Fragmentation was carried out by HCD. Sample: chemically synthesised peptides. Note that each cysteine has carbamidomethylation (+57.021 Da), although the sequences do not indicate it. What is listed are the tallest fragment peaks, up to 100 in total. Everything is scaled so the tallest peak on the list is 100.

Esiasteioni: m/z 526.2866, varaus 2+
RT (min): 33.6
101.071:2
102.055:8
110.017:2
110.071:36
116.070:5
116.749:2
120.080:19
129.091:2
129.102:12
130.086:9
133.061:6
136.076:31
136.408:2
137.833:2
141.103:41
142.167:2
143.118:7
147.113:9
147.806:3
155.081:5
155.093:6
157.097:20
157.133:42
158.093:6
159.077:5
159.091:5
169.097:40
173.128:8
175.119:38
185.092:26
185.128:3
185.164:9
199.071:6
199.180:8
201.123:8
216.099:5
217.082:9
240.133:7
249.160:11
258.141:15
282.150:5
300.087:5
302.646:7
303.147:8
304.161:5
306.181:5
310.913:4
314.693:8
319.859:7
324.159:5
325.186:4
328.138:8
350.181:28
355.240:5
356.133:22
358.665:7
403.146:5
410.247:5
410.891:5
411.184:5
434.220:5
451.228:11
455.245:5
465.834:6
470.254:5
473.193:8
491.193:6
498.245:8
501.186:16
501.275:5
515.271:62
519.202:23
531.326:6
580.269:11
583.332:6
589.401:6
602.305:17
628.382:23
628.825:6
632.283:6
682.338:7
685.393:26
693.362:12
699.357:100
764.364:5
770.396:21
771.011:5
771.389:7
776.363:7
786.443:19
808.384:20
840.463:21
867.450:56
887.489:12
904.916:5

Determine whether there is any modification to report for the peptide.
No, there is none to report.

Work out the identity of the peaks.
y(1): 175.12
y(4): 515.27
y(5): 602.31
y(6): 699.36
y(6) 2+: 350.18
y(7): 770.40
y(8): 867.45
b(2): 185.13
y(1)-NH3: 158.09
y(4)-NH3: 498.25
y(6)-NH3: 682.34
a(2): 157.13
W immonium: 159.09

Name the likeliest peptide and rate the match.
ALPAPSPGWR (0.99)

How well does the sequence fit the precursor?
The expected m/z is 526.2878, making the error -2.3 ppm.